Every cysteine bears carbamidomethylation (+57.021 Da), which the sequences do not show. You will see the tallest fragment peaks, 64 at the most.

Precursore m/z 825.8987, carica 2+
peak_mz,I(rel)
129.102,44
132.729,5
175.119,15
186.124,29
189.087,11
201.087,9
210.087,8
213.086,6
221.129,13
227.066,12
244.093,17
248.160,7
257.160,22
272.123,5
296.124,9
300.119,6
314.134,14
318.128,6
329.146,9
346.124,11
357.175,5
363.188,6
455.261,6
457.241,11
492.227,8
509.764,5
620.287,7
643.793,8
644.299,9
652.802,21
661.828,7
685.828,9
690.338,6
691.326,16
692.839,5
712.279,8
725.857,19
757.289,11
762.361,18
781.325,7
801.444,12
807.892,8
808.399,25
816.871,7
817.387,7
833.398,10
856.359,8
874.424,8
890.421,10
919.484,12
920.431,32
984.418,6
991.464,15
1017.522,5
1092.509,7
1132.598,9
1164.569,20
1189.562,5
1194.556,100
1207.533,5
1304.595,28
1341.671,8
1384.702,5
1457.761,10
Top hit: AEAGKPLQVYSGCDR (confidence 99%)
Chemical formula: C69H111N21O24S
Error: -0.2 ppm
Intensity explained: 29%
Bond coverage: 8 of 14
Neutral mass: 1649.783 Da
Fragment matches: 175.12: y1 | 757.29: y6 | 856.36: y7 | 984.42: y8 | 1194.56: y10 | 661.83: y11++ | 690.34: y12++ | 725.86: y13++ | 201.09: b2 | 272.12: b3 | 329.15: b4 | 457.24: b5 | 817.39: p-NH3++ | 257.16: internal-AGK

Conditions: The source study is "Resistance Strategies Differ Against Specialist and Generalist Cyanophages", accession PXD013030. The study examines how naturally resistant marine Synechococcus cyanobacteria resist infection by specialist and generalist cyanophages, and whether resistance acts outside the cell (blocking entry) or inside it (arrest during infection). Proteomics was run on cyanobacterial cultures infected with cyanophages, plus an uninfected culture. Experimental condition: organism: Synechococcus; treatment: uninfected. The protease used was trypsin. Fragmentation by HCD; spectra measured on Q Exactive.